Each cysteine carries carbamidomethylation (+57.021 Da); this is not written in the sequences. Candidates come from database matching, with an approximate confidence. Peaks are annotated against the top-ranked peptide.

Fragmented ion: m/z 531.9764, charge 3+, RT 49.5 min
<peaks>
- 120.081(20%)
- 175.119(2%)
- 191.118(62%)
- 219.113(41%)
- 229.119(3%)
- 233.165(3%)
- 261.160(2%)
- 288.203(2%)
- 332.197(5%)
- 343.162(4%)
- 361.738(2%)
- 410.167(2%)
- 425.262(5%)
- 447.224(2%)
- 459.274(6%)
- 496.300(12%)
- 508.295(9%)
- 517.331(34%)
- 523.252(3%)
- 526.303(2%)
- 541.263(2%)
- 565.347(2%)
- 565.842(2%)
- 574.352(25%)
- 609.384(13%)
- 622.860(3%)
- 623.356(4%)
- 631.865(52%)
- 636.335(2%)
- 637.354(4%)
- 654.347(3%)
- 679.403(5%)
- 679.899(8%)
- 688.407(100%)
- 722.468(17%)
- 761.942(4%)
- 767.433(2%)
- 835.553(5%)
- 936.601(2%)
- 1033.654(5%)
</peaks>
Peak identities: 120.081 [immonium F], 175.119 [y1], 191.118 [a2], 219.113 [b2], 229.119 [internal LD], 233.165 [internal FL-CO], 261.160 [internal FL], 288.203 [y2], 332.197 [b3], 343.162 [internal LDN], 361.738 [y6^2], 425.262 [y3], 447.224 [b4], 459.274 [y12^3], 496.300 [y4], 508.295 [y13^3], 517.331 [y9^2], 526.303 [precursor-NH3^3], 565.347 [y10-H2O^2], 565.842 [y10-NH3^2], 574.352 [y10^2], 609.384 [y5], 622.860 [y11-H2O^2], 623.356 [y11-NH3^2], 631.865 [y11^2], 679.403 [y12-H2O^2], 679.899 [y12-NH3^2], 688.407 [y12^2], 722.468 [y6], 761.942 [y13^2], 835.553 [y7], 936.601 [y8], 1033.654 [y9]
Interpretation: AFLDNPTIILAHIR (prob. 99%)
PTMs: none | Theoretical neutral mass: 1592.9039 Da | Share of listed intensity explained: 96% | Residues the ladder does not order: none

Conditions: Conditions of this sample: run type: standard. Fragmentation: HCD. The peptides are synthetic standards.